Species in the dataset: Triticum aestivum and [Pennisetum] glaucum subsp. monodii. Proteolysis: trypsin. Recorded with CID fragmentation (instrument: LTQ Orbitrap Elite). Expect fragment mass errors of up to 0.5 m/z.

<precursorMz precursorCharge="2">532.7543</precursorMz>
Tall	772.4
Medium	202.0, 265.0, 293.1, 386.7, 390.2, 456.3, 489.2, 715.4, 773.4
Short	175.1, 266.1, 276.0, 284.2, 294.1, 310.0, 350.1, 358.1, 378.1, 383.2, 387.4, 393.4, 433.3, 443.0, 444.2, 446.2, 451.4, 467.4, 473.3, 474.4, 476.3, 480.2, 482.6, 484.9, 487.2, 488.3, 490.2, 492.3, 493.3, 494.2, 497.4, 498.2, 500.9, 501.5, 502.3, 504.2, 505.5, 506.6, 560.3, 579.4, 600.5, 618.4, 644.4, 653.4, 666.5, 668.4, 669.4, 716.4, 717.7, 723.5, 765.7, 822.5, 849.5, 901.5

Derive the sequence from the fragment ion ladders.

The neutral mass is 1063.494 Da for the 2+ precursor at m/z 532.7543.

y ladder, read from the C-terminal end, beginning with water plus a proton (19.018):
y1 175.1: +156.1 = R
y3 390.2: +215.1 = a gap that fits K/Q + S, or N + T (order open)
y4 489.2: +99.0 = V
y5 618.4: +129.2 = E
y6 715.4: +97.0 = P
y7 772.4: +57.0 = G
y8 901.5: +129.1 = E
Gap between the last y ion and the whole peptide (MH+): 163.0 = Y

The b ions, taken from the N-terminus, build up from a proton (1.007):
b2 293.1: +292.1 = a gap that fits E + Y (order open)
b3 350.1: +57.0 = G

Putting the steps together: YEGPEV[215.1 Da]R. This is not a full sequence.

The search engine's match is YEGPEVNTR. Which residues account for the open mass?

215.1: NT, 215.091 by calculation
The peptide's calculated mass is 1063.493 Da.

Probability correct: 99%
What each peak is: {"175.1": "y1", "265.0": "a2", "293.1": "b2", "350.1": "b3", "386.7": "y7^2", "390.2": "y3", "489.2": "y4", "618.4": "y5", "715.4": "y6", "716.4": "y6 iso1", "772.4": "y7", "773.4": "y7 iso1", "901.5": "y8"}